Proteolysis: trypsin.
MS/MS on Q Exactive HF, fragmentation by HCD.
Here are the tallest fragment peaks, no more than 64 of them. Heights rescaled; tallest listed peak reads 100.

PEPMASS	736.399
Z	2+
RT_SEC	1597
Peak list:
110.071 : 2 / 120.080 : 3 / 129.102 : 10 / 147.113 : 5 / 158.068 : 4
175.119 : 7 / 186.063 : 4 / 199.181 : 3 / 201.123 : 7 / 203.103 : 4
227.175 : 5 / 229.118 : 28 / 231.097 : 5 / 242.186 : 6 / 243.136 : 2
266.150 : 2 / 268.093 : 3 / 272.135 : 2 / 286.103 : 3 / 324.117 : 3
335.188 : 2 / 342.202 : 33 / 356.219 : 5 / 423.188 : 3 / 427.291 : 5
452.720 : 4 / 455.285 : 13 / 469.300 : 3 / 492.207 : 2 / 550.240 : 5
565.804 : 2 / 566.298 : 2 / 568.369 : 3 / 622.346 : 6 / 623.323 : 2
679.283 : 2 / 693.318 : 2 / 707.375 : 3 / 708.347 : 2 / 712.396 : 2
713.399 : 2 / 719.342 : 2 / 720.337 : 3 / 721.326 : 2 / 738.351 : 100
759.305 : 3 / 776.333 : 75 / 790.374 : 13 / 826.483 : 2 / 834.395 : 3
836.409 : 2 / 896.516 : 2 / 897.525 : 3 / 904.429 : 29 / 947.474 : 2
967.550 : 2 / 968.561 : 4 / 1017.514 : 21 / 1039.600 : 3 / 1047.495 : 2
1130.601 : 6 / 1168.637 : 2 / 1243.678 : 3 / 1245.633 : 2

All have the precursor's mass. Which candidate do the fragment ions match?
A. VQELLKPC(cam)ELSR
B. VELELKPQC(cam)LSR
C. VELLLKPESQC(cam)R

C, i.e. VELLLKPESQC(cam)R. Number of matched b and y ions: 2 for A, 7 for B and 15 for C.

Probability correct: 0.99
Marked peaks: 175.119 = y1; 199.181 = LL-CO internal; 201.123 = a2; 227.175 = LL internal; 229.118 = b2; 242.186 = LK internal; 243.136 = EL internal; 342.202 = b3; 356.219 = ELL internal; 427.291 = a4; 452.720 = y7 2+; 455.285 = b4; 469.300 = ELLL internal; 550.240 = y4; 565.804 = y9 2+; 568.369 = b5; 622.346 = y10 2+; 679.283 = y5; 759.305 = y6-NH3; 776.333 = y6; 904.429 = y7; 1017.514 = y8; 1130.601 = y9; 1243.678 = y10